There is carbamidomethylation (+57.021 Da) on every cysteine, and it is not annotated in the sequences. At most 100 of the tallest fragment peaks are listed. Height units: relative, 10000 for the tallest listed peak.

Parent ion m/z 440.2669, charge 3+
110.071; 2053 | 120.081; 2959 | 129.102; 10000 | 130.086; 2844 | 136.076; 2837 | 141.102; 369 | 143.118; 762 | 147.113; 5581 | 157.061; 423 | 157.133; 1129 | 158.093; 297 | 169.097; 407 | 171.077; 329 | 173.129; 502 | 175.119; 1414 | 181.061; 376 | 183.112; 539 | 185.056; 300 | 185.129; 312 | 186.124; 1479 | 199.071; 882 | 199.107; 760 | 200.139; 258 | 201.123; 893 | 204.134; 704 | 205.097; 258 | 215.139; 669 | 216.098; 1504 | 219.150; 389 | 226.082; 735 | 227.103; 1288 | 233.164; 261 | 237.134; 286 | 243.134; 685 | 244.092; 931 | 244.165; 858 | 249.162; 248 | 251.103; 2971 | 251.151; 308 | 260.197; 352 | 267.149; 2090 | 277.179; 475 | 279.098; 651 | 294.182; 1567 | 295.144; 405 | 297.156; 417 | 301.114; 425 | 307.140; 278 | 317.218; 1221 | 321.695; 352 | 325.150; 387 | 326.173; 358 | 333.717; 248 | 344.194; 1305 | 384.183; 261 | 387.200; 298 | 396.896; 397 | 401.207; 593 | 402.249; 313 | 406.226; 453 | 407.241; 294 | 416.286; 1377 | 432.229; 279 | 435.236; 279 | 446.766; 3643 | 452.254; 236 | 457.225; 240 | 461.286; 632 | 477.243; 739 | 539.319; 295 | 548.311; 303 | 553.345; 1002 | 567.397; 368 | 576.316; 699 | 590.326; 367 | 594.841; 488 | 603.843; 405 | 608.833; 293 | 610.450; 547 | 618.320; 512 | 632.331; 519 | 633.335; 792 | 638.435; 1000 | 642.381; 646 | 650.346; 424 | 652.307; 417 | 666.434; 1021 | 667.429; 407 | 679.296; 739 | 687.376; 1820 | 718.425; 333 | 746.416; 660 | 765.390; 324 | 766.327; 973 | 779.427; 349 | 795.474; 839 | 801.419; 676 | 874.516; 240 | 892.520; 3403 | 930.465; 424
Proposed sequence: LANKLHPEVLGK (very strong)
Error: +1.5 ppm
Cleavages seen: 7 of 11
Order not shown by the fragments: L1-A2, N3-K4, L5-H6, P7-E8
Fragment matches:
110.07 immonium H
129.10 y1-H2O
130.09 y1-NH3
147.11 y1
157.13 a2
185.13 b2
186.12 y2-H2O
204.13 y2
317.22 y3
321.70 y6++
326.17 PEV internal
416.29 y4
446.77 y8++
452.25 b8++
477.24 LHPE internal
594.84 y11-NH3++
642.38 y6
874.52 y8-H2O
892.52 y8

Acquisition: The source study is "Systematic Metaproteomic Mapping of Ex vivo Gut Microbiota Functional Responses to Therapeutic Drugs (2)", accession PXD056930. Sample conditions: organism: human gut metagenome; material: feces (ex vivo cultured gut microbiota). Digestion was done with trypsin. Tandem mass spectra were obtained on Orbitrap Exploris 480 by means of HCD fragmentation.